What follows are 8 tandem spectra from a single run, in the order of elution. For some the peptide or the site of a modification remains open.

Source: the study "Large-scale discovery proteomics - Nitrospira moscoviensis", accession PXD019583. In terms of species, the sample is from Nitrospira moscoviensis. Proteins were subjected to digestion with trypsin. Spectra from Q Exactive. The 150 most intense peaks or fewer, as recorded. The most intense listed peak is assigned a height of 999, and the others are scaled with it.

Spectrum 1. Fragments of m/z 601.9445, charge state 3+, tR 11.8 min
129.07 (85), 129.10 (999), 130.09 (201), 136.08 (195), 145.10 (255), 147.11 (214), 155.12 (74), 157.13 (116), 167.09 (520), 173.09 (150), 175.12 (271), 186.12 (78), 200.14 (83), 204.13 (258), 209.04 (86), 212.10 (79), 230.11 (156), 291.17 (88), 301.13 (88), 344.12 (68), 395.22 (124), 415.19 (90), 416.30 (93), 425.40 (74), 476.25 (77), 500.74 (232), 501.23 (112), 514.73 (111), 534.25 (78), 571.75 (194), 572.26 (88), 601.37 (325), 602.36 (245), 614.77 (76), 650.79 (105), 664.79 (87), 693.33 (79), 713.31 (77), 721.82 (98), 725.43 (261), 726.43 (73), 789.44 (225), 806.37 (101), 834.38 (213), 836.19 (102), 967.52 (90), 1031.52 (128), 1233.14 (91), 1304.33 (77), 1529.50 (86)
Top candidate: GATERDGFH(cam)NWNASGK (prob. 75%); something else (prob. 25%)
Annotated peaks: 129.07 [b2] | 129.10 [y1-H2O] | 130.09 [y1-NH3] | 147.11 [y1] | 173.09 [y4-NH3²⁺] | 186.12 [y2-H2O] | 204.13 [y2] | 212.10 [b3-H2O] | 230.11 [b3] | 291.17 [y3] | 514.73 [b9²⁺] | 571.75 [b10²⁺] | 572.26 [b10²⁺ isotope] | 664.79 [b11²⁺] | 721.82 [b12²⁺] | 806.37 [a8] | 834.38 [b8]

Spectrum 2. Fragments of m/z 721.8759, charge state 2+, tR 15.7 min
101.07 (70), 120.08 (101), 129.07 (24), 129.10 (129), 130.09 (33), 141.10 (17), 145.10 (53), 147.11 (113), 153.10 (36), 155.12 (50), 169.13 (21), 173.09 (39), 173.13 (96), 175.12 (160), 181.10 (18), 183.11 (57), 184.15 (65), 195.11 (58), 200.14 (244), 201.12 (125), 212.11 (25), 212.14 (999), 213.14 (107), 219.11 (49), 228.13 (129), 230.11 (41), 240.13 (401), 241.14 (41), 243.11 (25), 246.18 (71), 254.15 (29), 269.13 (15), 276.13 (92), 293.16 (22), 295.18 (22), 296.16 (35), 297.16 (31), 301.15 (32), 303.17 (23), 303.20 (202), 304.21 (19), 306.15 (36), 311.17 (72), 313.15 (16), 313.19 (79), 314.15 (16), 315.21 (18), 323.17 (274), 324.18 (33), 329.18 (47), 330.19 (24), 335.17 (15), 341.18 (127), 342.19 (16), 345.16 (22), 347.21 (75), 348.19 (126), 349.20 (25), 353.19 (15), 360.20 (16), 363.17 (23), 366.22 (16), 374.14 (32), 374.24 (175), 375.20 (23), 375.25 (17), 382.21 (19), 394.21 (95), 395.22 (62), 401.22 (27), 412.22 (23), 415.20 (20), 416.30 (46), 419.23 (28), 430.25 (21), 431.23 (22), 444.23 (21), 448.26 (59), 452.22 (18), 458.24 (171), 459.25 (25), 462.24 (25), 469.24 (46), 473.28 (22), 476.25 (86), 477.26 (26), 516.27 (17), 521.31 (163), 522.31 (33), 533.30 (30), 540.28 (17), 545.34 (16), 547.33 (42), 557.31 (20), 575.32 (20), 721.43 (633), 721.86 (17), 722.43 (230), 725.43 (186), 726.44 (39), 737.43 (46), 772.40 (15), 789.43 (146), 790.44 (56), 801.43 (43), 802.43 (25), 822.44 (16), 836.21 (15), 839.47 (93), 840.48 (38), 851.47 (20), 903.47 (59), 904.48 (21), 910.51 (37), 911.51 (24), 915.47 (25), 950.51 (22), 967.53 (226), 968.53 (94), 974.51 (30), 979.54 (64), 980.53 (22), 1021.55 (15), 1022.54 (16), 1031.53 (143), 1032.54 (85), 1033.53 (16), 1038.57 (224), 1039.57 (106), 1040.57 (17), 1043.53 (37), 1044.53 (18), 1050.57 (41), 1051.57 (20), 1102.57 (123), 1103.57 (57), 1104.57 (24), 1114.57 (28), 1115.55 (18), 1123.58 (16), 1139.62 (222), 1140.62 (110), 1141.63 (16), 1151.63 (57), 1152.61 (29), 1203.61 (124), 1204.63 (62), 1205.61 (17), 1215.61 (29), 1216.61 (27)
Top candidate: no confident match

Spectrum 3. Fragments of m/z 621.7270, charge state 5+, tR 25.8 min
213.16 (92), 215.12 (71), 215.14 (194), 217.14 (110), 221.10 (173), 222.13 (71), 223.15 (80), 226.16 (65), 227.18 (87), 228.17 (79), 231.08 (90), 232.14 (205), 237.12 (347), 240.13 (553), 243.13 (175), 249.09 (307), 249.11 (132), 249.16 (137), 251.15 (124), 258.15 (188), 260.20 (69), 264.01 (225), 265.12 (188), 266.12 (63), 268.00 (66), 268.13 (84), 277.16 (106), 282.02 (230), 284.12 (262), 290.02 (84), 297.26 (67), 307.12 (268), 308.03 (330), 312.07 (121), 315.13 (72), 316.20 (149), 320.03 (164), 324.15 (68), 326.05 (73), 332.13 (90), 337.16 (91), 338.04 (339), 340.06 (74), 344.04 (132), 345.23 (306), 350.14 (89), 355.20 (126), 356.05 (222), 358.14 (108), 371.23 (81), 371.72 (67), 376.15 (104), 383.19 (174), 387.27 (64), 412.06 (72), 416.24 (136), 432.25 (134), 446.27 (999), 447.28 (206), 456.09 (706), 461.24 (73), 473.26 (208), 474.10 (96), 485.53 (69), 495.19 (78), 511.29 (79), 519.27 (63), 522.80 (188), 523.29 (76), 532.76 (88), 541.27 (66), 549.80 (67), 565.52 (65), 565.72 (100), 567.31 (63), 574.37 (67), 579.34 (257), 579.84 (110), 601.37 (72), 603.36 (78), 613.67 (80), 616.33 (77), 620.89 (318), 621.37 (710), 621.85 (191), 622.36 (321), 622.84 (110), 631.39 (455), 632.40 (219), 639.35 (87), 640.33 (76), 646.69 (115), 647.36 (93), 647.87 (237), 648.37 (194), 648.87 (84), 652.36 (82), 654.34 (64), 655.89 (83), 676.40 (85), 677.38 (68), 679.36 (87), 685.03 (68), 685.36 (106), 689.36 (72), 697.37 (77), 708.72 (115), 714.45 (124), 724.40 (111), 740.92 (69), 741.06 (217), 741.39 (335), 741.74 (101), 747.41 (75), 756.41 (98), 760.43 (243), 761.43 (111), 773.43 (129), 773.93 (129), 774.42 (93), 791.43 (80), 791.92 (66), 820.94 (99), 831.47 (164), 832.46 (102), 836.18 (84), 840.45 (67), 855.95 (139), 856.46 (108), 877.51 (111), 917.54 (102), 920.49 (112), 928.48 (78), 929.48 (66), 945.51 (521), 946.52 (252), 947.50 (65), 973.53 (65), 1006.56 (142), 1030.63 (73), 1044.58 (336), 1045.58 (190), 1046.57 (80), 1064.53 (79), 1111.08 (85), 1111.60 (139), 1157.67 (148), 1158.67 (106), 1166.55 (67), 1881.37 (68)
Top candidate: M(ox)TTYLEKPADVKETWHLVNAEGKTLGR picked at isotope +1 (prob. 99%)
Mods: oxidation on M1 | Molecular formula: C137H219N37O43S | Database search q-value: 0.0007 | Taxon: Nitrospira moscoviensis
Annotated peaks: 215.12 [y2-NH3] | 221.10 [a2] | 231.08 [b2-H2O] | 232.14 [y2] | 249.09 [b2] | 284.12 [int PAD] | 315.13 [int NAE] | 316.20 [y6²⁺] | 332.13 [b3-H2O] | 345.23 [y3] | 350.14 [b3] | 355.20 [int EKP] | 371.23 [int LEK] | 371.72 [y7-H2O²⁺] | 383.19 [int PADV] | 416.24 [y8²⁺] | 432.25 [y12³⁺] | 446.27 [y4] | 447.28 [y4 isotope] | 473.26 [y9²⁺] | 495.19 [b4-H2O] | 511.29 [int PADVK] | 522.80 [y10²⁺] | 574.37 [y5] | 579.34 [y11²⁺] | 579.84 [y11²⁺ isotope] | 613.67 [y16³⁺] | 631.39 [y6] | 632.40 [y6 isotope] | 639.35 [y12-NH3²⁺] | 640.33 [int PADVKE] | 646.69 [y17³⁺] | 647.87 [y12²⁺] | 648.37 [y12²⁺ isotope] | 648.87 [y12²⁺ 2nd isotope] | 685.03 [y18³⁺] | 685.36 [y18³⁺ isotope] | 708.72 [y19³⁺] | 740.92 [y13²⁺] | 741.06 [y20³⁺] | 741.39 [y20³⁺ isotope] | 760.43 [y7] | 761.43 [y7 isotope] | 791.43 [y14²⁺] | 831.47 [y8] | 855.95 [y15²⁺] | 856.46 [y15²⁺ isotope] | 928.48 [y9-NH3] | 929.48 [y9-NH3 isotope] | 945.51 [y9] | 946.52 [y9 isotope] | 1044.58 [y10] | 1045.58 [y10 isotope] | 1111.08 [y20²⁺] | 1157.67 [y11] | 1158.67 [y11 isotope] | 1166.55 [b10]

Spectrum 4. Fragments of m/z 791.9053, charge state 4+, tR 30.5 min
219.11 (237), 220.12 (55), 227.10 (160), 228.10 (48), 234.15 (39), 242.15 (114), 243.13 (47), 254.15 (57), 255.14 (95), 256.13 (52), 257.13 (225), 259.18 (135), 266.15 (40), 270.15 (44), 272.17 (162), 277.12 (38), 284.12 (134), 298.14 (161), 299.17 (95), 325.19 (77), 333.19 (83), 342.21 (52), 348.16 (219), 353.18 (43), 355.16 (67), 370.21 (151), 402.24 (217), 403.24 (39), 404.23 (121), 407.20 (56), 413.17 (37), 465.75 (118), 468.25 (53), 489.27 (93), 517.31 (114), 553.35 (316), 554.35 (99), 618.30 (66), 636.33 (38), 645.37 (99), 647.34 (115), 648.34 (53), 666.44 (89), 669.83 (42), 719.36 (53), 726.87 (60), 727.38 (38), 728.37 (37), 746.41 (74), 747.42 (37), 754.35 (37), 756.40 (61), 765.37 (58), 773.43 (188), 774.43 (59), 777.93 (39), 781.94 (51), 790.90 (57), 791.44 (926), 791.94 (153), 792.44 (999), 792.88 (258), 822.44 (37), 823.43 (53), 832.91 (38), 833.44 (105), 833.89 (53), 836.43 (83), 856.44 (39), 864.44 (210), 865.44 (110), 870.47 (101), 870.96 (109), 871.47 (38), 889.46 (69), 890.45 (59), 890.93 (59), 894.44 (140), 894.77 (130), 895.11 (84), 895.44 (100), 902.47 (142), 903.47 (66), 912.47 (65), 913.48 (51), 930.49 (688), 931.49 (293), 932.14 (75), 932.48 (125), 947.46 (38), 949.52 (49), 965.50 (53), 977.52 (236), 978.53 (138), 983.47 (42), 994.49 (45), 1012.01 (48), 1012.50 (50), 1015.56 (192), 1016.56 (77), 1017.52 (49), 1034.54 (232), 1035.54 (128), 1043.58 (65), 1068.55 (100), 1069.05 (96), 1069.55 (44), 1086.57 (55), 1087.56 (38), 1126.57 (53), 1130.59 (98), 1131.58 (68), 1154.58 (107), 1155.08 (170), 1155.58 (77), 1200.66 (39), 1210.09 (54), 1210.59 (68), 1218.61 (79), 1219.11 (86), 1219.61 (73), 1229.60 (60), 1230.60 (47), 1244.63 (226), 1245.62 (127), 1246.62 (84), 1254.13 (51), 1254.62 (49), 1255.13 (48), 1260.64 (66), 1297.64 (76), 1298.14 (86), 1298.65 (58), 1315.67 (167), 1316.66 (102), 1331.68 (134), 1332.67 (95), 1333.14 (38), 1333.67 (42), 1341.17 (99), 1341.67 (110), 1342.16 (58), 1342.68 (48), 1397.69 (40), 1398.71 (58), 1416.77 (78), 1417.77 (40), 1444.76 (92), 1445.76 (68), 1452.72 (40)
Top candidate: LAGQLSSAQGDLSRAQQHANDLEQQLASAR picked at isotope +1 (prob. 99%)
Mods: none | Molecular formula: C129H215N45O48 | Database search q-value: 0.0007 | Taxon: Nitrospira moscoviensis
Annotated peaks: 242.15 [b3] | 257.13 [int AGQ] | 299.17 [int GQL] | 333.19 [y3] | 342.21 [a4] | 353.18 [b4-NH3] | 370.21 [b4] | 404.23 [y4] | 517.31 [y5] | 645.37 [y6] | 726.87 [y13²⁺] | 728.37 [b15²⁺] | 756.40 [y7-NH3] | 773.43 [y7] | 774.43 [y7 isotope] | 836.43 [y23³⁺] | 856.44 [b17²⁺] | 890.45 [y16²⁺] | 894.44 [y25³⁺] | 894.77 [y25³⁺ isotope] | 895.11 [y25³⁺ 2nd isotope] | 895.44 [y25³⁺ 3rd isotope] | 902.47 [y8] | 903.47 [y8 isotope] | 932.14 [y26³⁺] | 1012.01 [y18²⁺] | 1015.56 [y9] | 1016.56 [y9 isotope] | 1017.52 [b20²⁺] | 1068.55 [y19²⁺] | 1069.05 [y19²⁺ isotope] | 1069.55 [y19²⁺ 2nd isotope] | 1130.59 [y10] | 1131.58 [y10 isotope] | 1154.58 [y21²⁺] | 1155.08 [y21²⁺ isotope] | 1155.58 [y21²⁺ 2nd isotope] | 1210.09 [y22-NH3²⁺] | 1210.59 [y22-NH3²⁺ isotope] | 1218.61 [y22²⁺] | 1219.11 [y22²⁺ isotope] | 1219.61 [y22²⁺ 2nd isotope] | 1244.63 [y11] | 1245.62 [y11 isotope] | 1246.62 [y11 2nd isotope] | 1254.13 [y23²⁺] | 1254.62 [y23²⁺ isotope] | 1255.13 [y23²⁺ 2nd isotope] | 1297.64 [y24²⁺] | 1298.14 [y24²⁺ isotope] | 1298.65 [y24²⁺ 2nd isotope] | 1315.67 [y12] | 1316.66 [y12 isotope] | 1341.17 [y25²⁺] | 1341.67 [y25²⁺ isotope] | 1342.16 [y25²⁺ 2nd isotope] | 1397.69 [y26²⁺] | 1452.72 [y13]

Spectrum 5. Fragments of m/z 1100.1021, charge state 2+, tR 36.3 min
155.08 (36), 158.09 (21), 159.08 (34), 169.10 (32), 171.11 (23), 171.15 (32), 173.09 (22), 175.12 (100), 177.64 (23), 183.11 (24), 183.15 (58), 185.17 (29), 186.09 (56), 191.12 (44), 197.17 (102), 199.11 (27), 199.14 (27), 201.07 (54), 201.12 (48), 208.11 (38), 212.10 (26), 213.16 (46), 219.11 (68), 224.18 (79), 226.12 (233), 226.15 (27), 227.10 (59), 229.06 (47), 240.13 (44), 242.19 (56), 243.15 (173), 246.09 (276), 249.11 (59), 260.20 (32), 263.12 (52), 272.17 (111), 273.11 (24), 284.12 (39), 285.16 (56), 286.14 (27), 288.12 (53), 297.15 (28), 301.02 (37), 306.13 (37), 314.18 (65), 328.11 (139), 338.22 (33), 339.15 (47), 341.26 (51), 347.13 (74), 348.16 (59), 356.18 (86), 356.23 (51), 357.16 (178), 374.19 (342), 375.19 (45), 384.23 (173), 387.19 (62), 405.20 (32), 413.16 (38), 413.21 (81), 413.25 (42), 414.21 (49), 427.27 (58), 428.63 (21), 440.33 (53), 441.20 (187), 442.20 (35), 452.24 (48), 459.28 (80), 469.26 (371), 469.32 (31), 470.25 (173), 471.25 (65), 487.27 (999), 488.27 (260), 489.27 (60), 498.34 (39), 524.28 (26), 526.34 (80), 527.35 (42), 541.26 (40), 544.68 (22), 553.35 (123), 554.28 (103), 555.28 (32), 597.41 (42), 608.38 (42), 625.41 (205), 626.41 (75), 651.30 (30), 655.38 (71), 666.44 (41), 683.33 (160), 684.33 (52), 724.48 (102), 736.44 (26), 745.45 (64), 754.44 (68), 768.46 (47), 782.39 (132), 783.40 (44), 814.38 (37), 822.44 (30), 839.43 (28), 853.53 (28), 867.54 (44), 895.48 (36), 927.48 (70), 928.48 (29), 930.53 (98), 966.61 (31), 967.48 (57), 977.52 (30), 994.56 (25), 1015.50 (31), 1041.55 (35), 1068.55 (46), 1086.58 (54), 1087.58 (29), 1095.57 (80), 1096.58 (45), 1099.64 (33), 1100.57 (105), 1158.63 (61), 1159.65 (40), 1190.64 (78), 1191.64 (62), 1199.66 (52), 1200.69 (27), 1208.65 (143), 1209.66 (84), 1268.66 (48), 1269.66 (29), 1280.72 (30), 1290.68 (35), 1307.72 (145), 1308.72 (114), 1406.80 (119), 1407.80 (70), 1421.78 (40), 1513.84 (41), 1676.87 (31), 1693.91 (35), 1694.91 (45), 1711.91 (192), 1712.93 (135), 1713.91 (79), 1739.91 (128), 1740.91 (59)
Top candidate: MNKLPDDIIEVGQKLVVGTE picked at isotope +1 (prob. 99%)
Mods: none | Molecular formula: C96H164N24O32S | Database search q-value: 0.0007 | Taxon: Nitrospira moscoviensis
Annotated peaks: 229.06 [b2-NH3] | 246.09 [b2] | 249.11 [y2] | 285.16 [int VGQ] | 286.14 [int EVG] | 288.12 [y3-H2O] | 306.13 [y3] | 314.18 [int GQK] | 328.11 [int PDD] | 341.26 [int KLV] | 356.18 [b3-H2O] | 356.23 [int NKL] | 357.16 [b3-NH3] | 374.19 [b3] | 375.19 [b3 isotope] | 387.19 [y4-H2O] | 405.20 [y4] | 413.25 [int VGQK] | 427.27 [int GQKL] | 441.20 [int LPDD] | 442.20 [int LPDD isotope] | 459.28 [a4] | 469.26 [b4-H2O] | 470.25 [b4-NH3] | 471.25 [b4-NH3 isotope] | 487.27 [b4] | 488.27 [b4 isotope] | 489.27 [b4 2nd isotope] | 554.28 [int PDDII] | 683.33 [int PDDIIE] | 684.33 [int PDDIIE isotope] | 745.45 [y7] | 814.38 [b7] | 927.48 [b8] | 928.48 [b8 isotope] | 930.53 [y9] | 1158.63 [y11] | 1268.66 [b11] | 1269.66 [b11 isotope] | 1693.91 [y16-H2O] | 1694.91 [b15] | 1711.91 [y16]

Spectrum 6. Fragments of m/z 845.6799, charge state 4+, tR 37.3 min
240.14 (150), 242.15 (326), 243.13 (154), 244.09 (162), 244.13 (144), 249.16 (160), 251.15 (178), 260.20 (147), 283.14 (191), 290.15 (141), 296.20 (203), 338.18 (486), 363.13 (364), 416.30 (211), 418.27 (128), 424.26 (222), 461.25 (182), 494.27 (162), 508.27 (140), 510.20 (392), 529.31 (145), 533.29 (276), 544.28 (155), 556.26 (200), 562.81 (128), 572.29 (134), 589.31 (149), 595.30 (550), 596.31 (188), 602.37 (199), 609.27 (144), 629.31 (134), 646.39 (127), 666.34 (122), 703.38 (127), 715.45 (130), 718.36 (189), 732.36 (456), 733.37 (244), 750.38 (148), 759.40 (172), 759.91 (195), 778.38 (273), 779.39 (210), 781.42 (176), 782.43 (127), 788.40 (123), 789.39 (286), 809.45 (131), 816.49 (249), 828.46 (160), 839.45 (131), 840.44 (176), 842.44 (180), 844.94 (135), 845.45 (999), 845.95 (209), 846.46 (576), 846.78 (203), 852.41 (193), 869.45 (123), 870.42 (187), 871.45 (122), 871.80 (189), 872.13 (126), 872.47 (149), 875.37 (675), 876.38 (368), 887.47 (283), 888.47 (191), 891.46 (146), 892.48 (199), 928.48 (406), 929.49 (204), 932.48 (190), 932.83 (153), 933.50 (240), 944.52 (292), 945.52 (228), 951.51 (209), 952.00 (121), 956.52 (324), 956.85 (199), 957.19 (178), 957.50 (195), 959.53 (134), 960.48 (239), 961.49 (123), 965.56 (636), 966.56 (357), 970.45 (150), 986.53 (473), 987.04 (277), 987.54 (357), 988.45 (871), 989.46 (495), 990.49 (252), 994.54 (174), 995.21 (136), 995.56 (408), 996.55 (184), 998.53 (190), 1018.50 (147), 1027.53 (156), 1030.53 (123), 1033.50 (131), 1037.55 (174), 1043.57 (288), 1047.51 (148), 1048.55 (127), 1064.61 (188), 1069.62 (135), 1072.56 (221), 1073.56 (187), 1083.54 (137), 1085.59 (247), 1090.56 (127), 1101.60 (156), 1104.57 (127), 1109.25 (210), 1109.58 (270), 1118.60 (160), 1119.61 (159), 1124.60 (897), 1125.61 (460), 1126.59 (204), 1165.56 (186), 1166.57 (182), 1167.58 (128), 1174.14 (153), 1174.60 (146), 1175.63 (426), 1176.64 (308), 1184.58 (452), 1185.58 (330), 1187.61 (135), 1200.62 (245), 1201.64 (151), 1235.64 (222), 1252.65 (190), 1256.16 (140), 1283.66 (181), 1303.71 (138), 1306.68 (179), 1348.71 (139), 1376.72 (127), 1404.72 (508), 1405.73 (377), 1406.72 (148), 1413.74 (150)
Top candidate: FGDKPKDVVVMAGDGGTADIGFQQVLHSWFR picked at isotope +2 (prob. 90%)
Mods: none | Molecular formula: C153H229N41O44S | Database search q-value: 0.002 | Taxon: Nitrospira moscoviensis
Annotated peaks: 508.27 [y3] | 595.30 [y4] | 732.36 [y5] | 759.40 [y12²⁺] | 778.38 [b16-H2O²⁺] | 788.40 [b7] | 869.45 [b8-H2O] | 870.42 [b8-NH3] | 887.47 [b8] | 888.47 [b8 isotope] | 928.48 [b27³⁺] | 944.52 [y7] | 945.52 [y7 isotope] | 986.53 [b9] | 987.54 [b9 isotope] | 1072.56 [y8] | 1073.56 [y8 isotope] | 1085.59 [b10] | 1200.62 [y9] | 1404.72 [y11] | 1405.73 [y11 isotope] | 1406.72 [y11 2nd isotope]

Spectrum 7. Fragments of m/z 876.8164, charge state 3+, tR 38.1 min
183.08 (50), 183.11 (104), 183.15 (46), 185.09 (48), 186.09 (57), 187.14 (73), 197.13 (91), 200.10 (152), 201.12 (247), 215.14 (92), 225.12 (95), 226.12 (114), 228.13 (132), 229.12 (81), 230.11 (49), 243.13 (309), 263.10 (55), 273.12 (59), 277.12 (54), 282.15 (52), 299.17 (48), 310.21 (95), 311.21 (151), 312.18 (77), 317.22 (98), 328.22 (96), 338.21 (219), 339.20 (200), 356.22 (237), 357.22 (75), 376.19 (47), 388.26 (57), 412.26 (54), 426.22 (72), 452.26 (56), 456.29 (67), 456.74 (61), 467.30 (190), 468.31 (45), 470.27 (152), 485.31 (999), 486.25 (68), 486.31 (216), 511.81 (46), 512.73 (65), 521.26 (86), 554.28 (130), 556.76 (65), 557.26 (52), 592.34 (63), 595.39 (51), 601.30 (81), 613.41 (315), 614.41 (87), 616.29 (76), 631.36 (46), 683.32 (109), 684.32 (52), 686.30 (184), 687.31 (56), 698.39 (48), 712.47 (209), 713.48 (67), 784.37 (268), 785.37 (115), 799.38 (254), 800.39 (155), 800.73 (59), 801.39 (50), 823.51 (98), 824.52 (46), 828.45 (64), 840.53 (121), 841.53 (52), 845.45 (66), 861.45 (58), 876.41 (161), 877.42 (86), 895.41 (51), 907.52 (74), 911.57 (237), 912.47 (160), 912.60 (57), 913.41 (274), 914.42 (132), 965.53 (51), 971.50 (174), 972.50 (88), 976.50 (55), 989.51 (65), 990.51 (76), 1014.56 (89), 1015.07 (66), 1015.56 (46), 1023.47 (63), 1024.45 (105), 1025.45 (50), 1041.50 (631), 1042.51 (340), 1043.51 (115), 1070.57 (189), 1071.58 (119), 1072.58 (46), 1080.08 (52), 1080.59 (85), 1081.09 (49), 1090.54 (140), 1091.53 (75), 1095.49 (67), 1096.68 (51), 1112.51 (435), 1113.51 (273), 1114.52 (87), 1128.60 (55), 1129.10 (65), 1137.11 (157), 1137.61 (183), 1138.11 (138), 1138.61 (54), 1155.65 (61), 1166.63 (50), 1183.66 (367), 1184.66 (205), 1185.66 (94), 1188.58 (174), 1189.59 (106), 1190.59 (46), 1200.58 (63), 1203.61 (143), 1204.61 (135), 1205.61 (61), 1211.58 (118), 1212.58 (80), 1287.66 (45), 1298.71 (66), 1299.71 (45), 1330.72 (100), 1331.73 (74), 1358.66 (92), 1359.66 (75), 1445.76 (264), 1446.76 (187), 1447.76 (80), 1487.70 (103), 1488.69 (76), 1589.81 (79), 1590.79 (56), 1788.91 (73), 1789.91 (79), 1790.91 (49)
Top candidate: (fo)-LTINMVDRVLFDSGQAQVKPAGLK (prob. 85%); something else (prob. 15%)
Mods: formylation on the N-terminus | Molecular formula: C116H194N32O35S | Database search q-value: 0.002 | Taxon: Nitrospira moscoviensis
Annotated peaks: 186.09 [int GQ] | 200.10 [int QA] | 215.14 [a2] | 225.12 [b2-H2O] | 226.12 [int PAG] | 228.13 [int IN] | 243.13 [b2] | 263.10 [int FD] | 273.12 [int SGQ] | 299.17 [int AQV] | 317.22 [y3] | 328.22 [a3] | 338.21 [b3-H2O] | 339.20 [int PAGL] | 356.22 [b3] | 376.19 [int LFD] | 388.26 [y4] | 412.26 [y8-NH3²⁺] | 456.29 [y9²⁺] | 470.27 [b4] | 485.31 [y5] | 486.25 [b8²⁺] | 486.31 [y5 isotope] | 511.81 [y10-NH3²⁺] | 592.34 [y12²⁺] | 601.30 [b5] | 613.41 [y6] | 614.41 [y6 isotope] | 712.47 [y7] | 713.48 [y7 isotope] | 823.51 [y8-NH3] | 824.52 [y8-NH3 isotope] | 840.53 [y8] | 841.53 [y8 isotope] | 907.52 [y17²⁺] | 911.57 [y9] | 971.50 [b8] | 972.50 [b8 isotope] | 1014.56 [y19²⁺] | 1015.07 [y19²⁺ isotope] | 1015.56 [y19²⁺ 2nd isotope] | 1070.57 [b9] | 1071.58 [b9 isotope] | 1072.58 [b9 2nd isotope] | 1080.08 [y20²⁺] | 1080.59 [y20²⁺ isotope] | 1081.09 [y20²⁺ 2nd isotope] | 1128.60 [y21-NH3²⁺] | 1129.10 [y21-NH3²⁺ isotope] | 1137.11 [y21²⁺] | 1137.61 [y21²⁺ isotope] | 1138.11 [y21²⁺ 2nd isotope] | 1138.61 [y21²⁺ 3rd isotope] | 1155.65 [a10] | 1166.63 [b10-NH3] | 1183.66 [b10] | 1184.66 [b10 isotope] | 1185.66 [b10 2nd isotope] | 1298.71 [y13] | 1299.71 [y13 isotope] | 1330.72 [b11] | 1331.73 [b11 isotope] | 1445.76 [b12] | 1446.76 [b12 isotope] | 1447.76 [b12 2nd isotope] | 1589.81 [b14] | 1788.91 [b16] | 1789.91 [b16 isotope] | 1790.91 [b16 2nd isotope]

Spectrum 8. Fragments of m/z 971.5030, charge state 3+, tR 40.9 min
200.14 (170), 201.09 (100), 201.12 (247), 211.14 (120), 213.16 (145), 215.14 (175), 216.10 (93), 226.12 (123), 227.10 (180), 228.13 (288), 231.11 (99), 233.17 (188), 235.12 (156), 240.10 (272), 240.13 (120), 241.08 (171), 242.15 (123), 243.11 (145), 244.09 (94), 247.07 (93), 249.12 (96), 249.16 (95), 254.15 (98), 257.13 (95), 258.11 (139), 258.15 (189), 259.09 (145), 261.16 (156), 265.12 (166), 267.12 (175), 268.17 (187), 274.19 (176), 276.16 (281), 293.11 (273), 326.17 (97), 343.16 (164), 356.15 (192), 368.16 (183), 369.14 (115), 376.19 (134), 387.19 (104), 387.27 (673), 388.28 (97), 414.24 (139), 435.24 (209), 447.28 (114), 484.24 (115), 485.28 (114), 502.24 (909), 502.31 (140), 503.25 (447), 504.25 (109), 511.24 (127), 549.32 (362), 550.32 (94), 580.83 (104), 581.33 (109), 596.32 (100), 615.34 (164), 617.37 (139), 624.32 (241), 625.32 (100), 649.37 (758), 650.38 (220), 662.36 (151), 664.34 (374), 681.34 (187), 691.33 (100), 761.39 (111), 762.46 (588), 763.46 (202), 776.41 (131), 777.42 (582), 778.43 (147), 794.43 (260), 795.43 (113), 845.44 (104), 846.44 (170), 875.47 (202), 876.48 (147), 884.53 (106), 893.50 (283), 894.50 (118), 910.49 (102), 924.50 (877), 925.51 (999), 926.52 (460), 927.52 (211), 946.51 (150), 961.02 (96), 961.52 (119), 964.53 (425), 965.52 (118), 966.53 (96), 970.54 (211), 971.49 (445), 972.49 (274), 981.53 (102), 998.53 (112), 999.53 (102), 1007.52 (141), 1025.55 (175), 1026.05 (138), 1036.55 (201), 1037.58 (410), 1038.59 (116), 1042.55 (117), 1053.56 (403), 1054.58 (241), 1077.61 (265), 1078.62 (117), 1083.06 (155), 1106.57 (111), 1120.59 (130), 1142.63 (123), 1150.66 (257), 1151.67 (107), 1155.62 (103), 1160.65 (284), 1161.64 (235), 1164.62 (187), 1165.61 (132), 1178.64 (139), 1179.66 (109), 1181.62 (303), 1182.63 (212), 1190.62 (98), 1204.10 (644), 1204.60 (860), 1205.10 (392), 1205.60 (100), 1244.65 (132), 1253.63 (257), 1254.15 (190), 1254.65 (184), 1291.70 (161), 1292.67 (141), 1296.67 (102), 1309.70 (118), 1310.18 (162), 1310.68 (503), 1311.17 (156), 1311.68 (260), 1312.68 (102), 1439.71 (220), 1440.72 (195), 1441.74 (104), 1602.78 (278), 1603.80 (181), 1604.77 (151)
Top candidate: EFPHIGIVALTMYEEQQYIFDLVR picked at isotope +1 (prob. 99%)
Mods: none | Molecular formula: C136H203N31O38S | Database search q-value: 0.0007 | Taxon: Nitrospira moscoviensis
Annotated peaks: 249.12 [a2] | 274.19 [y2] | 376.19 [int IFD] | 387.27 [y3] | 388.28 [y3 isotope] | 485.28 [y4-NH3] | 511.24 [b4] | 580.83 [b11-H2O²⁺] | 596.32 [a5] | 624.32 [b5] | 625.32 [b5 isotope] | 649.37 [y5] | 650.38 [y5 isotope] | 681.34 [b6] | 762.46 [y6] | 763.46 [y6 isotope] | 776.41 [b7-H2O] | 794.43 [b7] | 795.43 [b7 isotope] | 875.47 [b8-H2O] | 876.48 [b8-H2O isotope] | 893.50 [b8] | 894.50 [b8 isotope] | 925.51 [y7] | 926.52 [y7 isotope] | 927.52 [y7 2nd isotope] | 946.51 [b9-H2O] | 964.53 [b9] | 965.52 [b9 isotope] | 966.53 [b9 2nd isotope] | 1036.55 [y8-NH3] | 1053.56 [y8] | 1077.61 [b10] | 1078.62 [b10 isotope] | 1150.66 [a11] | 1151.67 [a11 isotope] | 1160.65 [b11-H2O] | 1161.64 [b11-H2O isotope] | 1164.62 [y9-NH3] | 1178.64 [b11] | 1181.62 [y9] | 1182.63 [y9 isotope] | 1291.70 [b12-H2O] | 1292.67 [y10-H2O] | 1309.70 [b12] | 1310.68 [y10] | 1311.68 [y10 isotope] | 1312.68 [y10 2nd isotope] | 1439.71 [y11] | 1440.72 [y11 isotope] | 1441.74 [y11 2nd isotope] | 1602.78 [y12] | 1603.80 [y12 isotope]